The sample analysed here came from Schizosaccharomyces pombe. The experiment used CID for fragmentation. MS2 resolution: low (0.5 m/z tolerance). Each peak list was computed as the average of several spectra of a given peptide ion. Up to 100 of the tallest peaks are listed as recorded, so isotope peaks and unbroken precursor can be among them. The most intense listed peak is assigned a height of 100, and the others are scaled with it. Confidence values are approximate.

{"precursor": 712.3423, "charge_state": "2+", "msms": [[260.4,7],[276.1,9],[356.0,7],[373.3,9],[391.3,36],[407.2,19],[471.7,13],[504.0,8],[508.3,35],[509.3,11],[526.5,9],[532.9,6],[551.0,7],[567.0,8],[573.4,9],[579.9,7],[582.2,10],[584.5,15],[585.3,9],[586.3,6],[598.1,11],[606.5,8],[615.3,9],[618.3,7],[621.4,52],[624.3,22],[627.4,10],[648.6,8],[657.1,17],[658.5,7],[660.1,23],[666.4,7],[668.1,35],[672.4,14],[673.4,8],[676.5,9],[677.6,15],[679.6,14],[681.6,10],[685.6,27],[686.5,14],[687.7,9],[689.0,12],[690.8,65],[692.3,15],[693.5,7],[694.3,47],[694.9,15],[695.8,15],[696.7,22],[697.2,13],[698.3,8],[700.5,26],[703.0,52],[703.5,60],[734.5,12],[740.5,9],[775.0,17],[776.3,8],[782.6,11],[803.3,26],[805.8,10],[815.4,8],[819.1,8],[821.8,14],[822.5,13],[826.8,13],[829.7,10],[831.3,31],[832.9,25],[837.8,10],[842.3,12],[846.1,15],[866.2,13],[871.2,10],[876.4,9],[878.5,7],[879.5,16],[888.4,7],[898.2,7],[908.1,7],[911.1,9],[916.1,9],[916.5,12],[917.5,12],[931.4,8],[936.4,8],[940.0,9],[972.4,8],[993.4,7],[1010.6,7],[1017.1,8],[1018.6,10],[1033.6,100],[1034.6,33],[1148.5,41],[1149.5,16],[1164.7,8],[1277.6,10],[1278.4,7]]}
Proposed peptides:
  C(cam)DDPDSILTFLK (confidence 99%)
Chemical formula: C62H98N14O22S; Monoisotopic mass: 1422.6701 Da; From protein: Uncharacterized protein C57A7.15c (SPAC57A7.15c, C6Y4B2); Protein positions: 95-106; Order not shown by the fragments: C1-D2, D5-S6, F10-L11
Peak annotations: 276.1 = b2 | 407.2 = y3 | 508.3 = y4 | 509.3 = y4 M+1 | 621.4 = y5 | 703.5 = p-18^2+ | 734.5 = y6 | 803.3 = b7 | 888.4 = a8 | 916.5 = b8 | 936.4 = y8 | 1033.6 = y9 | 1034.6 = y9 M+1 | 1148.5 = y10 | 1149.5 = y10 M+1 | 1277.6 = b11 | 1278.4 = b11 M+1